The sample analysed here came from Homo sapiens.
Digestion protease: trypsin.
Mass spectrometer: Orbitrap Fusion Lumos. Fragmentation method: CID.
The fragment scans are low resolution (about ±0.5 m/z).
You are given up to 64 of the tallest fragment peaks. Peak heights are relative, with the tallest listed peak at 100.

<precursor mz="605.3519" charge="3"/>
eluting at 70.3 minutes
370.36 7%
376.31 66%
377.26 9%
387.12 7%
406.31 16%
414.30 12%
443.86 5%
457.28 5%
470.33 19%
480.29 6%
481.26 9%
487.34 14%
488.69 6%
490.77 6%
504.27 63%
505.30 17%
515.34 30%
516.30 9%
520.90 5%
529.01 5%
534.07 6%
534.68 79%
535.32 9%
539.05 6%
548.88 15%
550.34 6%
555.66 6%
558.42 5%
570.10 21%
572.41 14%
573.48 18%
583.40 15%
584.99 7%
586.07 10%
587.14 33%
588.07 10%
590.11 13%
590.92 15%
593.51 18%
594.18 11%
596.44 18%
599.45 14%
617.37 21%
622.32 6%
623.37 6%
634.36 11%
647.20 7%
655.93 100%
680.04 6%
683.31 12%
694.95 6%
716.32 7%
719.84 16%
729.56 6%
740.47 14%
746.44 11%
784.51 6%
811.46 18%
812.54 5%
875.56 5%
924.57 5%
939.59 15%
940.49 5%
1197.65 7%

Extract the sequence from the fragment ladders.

The precursor is at m/z 605.3519, its charge is 3+, and its neutral mass is 1813.034 Da.

y series (read from the C-terminus; start 19.018, water plus a proton):
y1 376.31: +357.29 = K(+229.16)
y2 504.27: +127.96 = Q
y3 617.37: +113.10 = L/I
y4 746.44: +129.07 = E
y5 875.56: +129.12 = E
Difference between MH+ and the last y ion: 938.48 = residues left unassigned

Series: b; read from: N-terminus; start: a proton (1.007):
b2 414.30: +413.29 = tentatively A + L/I, or P + S, after taking off the terminal +229.16, order unknown
b3 515.34: +101.04 = T
b5 740.47: +225.13 = tentatively P + Q, order unknown
b6 811.46: +70.99 = A
b7 939.59: +128.13 = Q
b9 1197.65: +258.06 = possibly E + E
The gap from the last b ion to the whole peptide (MH+, less water) is 598.38, which corresponds to residues left unassigned

What the steps support is {413.29}T{225.13}AQEELQK(+229.16); they leave the rest open. Each L may be isoleucine.

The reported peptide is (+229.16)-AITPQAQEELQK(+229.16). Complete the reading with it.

413.29 = (+229.16)-AI (calculated 413.284)
225.13 = PQ (calculated 225.111)
The peptide's calculated mass is 1813.035 Da.

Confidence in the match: 0.99
Fragment ions: y1 at 376.31, y1 13C at 377.26, b6²⁺ at 406.31, b2 at 414.30, b7²⁺ at 470.33, a3 or y2-NH3 at 487.34, y2 at 504.27, y2 13C at 505.30, b3 at 515.34, b3 13C at 516.30, b8²⁺ at 534.68, y3 at 617.37, b10²⁺ at 655.93, b11²⁺ at 719.84, b5 at 740.47, y4 at 746.44, b6 at 811.46, b6 13C at 812.54, y5 at 875.56, b7 at 939.59, b7 13C at 940.49, b9 at 1197.65